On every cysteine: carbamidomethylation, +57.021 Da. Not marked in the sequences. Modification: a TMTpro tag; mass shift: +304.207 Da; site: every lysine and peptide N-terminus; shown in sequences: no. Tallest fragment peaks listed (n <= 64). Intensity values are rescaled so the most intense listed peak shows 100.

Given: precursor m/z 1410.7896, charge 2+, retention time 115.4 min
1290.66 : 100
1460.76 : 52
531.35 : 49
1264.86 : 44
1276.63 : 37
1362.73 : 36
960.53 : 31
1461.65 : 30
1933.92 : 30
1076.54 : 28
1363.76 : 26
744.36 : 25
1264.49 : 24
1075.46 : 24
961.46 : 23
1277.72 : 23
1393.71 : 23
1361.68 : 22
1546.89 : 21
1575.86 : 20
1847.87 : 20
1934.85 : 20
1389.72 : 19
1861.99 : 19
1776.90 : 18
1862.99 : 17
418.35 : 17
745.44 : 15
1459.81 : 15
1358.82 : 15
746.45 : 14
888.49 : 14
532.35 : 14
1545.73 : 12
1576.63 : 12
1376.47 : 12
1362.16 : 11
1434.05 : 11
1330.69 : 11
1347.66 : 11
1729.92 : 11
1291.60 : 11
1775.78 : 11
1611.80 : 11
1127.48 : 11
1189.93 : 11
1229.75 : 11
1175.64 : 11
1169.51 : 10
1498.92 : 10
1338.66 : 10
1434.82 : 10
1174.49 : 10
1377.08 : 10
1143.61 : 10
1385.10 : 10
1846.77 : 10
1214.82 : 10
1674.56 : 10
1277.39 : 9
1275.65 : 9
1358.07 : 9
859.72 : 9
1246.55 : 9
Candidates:
1. LIPFLSASLDALTVDTDTGVGALAR [90%]
Mods: only the fixed ones
Formula: C120[13C]7H211N29[15N]2O40
Theoretical neutral mass: 2819.5605 Da
Intensity explained: 23%
Cleavages seen: 9 of 24
Taxon: Streptomyces formicae
Observed mass: 2819.565 Da
Residues the ladder does not order: P3-L5, S6-D10, A11-L12, T16-D17, T18-R25
Annotation:
1290.66 : 100 [?]
1460.76 : 52 [?]
531.35 : 49 [b2]
1264.86 : 44 [?]
1276.63 : 37 [?]
1362.73 : 36 [?]
960.53 : 31 [y10]
1461.65 : 30 [?]
1933.92 : 30 [?]
1076.54 : 28 [?]
1363.76 : 26 [?]
744.36 : 25 [y8]
1264.49 : 24 [?]
1075.46 : 24 [y11]
961.46 : 23 [y10 M+1]
1277.72 : 23 [?]
1393.71 : 23 [?]
1361.68 : 22 [b10]
1546.89 : 21 [?]
1575.86 : 20 [?]
1847.87 : 20 [?]
1934.85 : 20 [?]
1389.72 : 19 [?]
1861.99 : 19 [?]
1776.90 : 18 [?]
1862.99 : 17 [?]
418.35 : 17 [b1]
745.44 : 15 [y8 M+1]
1459.81 : 15 [y15]
1358.82 : 15 [?]
746.45 : 14 [?]
888.49 : 14 [b5]
532.35 : 14 [b2 M+1]
1545.73 : 12 [b12]
1576.63 : 12 [?]
1376.47 : 12 [?]
1362.16 : 11 [?]
1434.05 : 11 [?]
1330.69 : 11 [?]
1347.66 : 11 [?]
1729.92 : 11 [?]
1291.60 : 11 [?]
1775.78 : 11 [?]
1611.80 : 11 [?]
1127.48 : 11 [?]
1189.93 : 11 [?]
1229.75 : 11 [?]
1175.64 : 11 [?]
1169.51 : 10 [?]
1498.92 : 10 [?]
1338.66 : 10 [?]
1434.82 : 10 [?]
1174.49 : 10 [y12]
1377.08 : 10 [?]
1143.61 : 10 [?]
1385.10 : 10 [?]
1846.77 : 10 [?]
1214.82 : 10 [?]
1674.56 : 10 [?]
1277.39 : 9 [?]
1275.65 : 9 [y13]
1358.07 : 9 [?]
859.72 : 9 [?]
1246.55 : 9 [?]

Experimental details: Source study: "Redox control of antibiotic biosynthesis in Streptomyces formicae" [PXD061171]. The sample under study is from Streptomyces formicae. Experimental condition: material: whole-cell biomass; medium: SFM agar; time: 5 days growth. Digestion was done with trypsin. Fragment spectra were generated by CID and measured on Orbitrap Eclipse. Fragment tolerance: 0.5 m/z.